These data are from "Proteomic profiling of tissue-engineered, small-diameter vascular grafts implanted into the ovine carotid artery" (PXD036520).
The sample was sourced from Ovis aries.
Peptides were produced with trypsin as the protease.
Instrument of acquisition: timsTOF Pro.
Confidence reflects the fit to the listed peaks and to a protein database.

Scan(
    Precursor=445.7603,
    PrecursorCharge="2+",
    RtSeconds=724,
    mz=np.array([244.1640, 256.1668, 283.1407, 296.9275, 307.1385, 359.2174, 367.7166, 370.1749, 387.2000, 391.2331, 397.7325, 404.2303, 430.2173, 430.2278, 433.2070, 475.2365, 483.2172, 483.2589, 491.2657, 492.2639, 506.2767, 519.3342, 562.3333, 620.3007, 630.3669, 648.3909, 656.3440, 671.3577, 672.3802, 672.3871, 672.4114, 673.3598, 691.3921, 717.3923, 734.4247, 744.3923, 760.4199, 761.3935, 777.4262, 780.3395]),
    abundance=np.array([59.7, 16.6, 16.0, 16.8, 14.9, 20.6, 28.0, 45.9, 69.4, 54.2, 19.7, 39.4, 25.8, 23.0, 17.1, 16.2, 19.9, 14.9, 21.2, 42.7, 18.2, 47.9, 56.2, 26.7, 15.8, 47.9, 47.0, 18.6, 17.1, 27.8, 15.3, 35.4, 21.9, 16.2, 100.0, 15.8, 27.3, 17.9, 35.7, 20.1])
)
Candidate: LSQK(carb)FPK
Chance of being right: 70%
Other contenders: (carb)-LSQKFPK, 15%
The doubt is over which residue is modified.
Neutral mass: 889.506 Da
Annotated peaks, assuming the first: 244.1640: y2+, 387.2000: int. SQK(carb), 391.2331: y3+, 483.2589: b4-NH3+, 562.3333: y4+, 673.3598: y5-NH3+, 744.3923: b6+, 777.4262: y6+